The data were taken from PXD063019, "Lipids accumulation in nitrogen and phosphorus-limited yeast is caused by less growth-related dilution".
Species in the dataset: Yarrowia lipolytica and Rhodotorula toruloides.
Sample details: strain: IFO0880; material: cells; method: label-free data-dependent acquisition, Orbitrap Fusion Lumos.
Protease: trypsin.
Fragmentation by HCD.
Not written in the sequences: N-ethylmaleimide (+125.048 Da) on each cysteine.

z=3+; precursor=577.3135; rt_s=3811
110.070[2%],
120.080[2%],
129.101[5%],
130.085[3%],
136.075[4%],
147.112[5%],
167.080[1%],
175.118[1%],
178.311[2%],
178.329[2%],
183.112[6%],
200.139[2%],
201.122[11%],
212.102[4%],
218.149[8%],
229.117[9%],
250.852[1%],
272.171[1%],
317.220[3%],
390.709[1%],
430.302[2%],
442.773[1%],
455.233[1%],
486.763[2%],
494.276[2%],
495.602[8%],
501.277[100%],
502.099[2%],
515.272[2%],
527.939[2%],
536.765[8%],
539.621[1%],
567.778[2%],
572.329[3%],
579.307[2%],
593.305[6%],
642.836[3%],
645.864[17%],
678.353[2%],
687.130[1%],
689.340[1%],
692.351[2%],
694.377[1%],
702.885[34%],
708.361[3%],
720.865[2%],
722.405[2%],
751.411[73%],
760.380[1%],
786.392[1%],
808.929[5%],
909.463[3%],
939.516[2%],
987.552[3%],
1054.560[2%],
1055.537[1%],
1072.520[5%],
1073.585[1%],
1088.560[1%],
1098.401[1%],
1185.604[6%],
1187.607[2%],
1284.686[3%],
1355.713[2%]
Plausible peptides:
1) LDPNFRPPAEYLVAK | firm
Monoisotopic mass: 1728.9199 Da; Error: -0.7 ppm; Matched intensity: 76%; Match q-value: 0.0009; Order taken from the database: P7-A9, E10-Y11
Assigned peaks: 501.28 [y13+++], 751.41 [y13++], 702.89 [y12++], 645.86 [y11++], 201.12 [a2], 229.12 [b2], 218.15 [y2], 129.10 [y1-H2O], 147.11 [y1], 808.93 [y14++], 212.10 [PN internal], 136.08 [immonium Y], 987.55 [y9], 572.33 [y10++], 130.09 [y1-NH3], 317.22 [y3], 515.27 [PNFR internal], 200.14 [y2-H2O], 494.28 [y9++], 120.08 [immonium F], 722.41 [y6], 430.30 [y4], 694.38 [y12-NH3++], 539.62 [y14+++]